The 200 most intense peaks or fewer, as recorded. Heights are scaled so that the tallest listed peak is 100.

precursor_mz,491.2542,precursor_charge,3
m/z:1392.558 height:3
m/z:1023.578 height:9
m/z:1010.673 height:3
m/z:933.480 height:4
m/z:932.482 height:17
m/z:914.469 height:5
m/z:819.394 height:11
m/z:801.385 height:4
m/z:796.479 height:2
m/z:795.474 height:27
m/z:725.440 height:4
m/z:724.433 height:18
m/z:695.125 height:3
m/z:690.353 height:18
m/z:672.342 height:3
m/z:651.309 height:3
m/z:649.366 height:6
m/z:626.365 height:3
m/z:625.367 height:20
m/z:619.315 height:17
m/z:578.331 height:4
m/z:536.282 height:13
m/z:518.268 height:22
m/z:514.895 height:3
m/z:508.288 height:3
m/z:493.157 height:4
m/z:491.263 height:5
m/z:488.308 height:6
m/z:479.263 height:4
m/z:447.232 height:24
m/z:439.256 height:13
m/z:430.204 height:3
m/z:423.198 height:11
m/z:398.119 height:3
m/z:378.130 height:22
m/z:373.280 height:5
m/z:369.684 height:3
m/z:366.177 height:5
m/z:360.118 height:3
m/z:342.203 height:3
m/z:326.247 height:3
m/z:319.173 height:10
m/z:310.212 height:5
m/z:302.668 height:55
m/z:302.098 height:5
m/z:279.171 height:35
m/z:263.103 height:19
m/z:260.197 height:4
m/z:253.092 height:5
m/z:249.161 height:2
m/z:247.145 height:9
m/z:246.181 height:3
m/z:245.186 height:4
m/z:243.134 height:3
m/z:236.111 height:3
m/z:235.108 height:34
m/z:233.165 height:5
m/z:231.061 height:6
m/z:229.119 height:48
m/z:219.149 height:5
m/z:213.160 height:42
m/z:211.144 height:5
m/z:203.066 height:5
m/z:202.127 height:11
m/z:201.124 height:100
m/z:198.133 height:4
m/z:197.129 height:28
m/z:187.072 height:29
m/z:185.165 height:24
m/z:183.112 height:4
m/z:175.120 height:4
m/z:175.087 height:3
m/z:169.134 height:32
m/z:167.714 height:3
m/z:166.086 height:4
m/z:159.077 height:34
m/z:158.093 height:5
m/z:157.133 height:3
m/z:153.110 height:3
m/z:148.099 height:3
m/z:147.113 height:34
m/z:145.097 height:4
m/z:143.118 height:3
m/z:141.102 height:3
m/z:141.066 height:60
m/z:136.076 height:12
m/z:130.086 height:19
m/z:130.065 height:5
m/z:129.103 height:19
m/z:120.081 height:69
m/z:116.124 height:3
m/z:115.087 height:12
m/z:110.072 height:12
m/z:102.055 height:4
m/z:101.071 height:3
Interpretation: ADDFDLAVHDLIK
Match confidence: confident, 99%
Other candidates: none found
Modifications: none | Theoretical neutral mass: 1470.7355 Da | Cleavages seen: 10 of 12 | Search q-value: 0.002 | Residues the ladder does not order: A1-D2, D5-L6
Fragment annotation:
ion	m/z
Imm-H	110.072
Imm-F	120.081
y1-H2O	129.103
y1-NH3	130.086
y1	147.113
a2	159.077
b2	187.072
y2	260.197
b3	302.098
internal-DLI	342.203
internal-HDL	366.177
y3	373.280
internal-DDF	378.130
internal-AVHD	423.198
internal-HDLI	479.263
y4	488.308
internal-DDFD	493.157
y5	625.367
y5 isotope	626.365
y6	724.433
y6 isotope	725.440
y7	795.474
y7 isotope	796.479
y9	1023.578

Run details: Sample details: organism: mouse gut metagenome; material: faeces. The proteins underwent trypsin digestion. Run on Q Exactive HF, fragmented with HCD.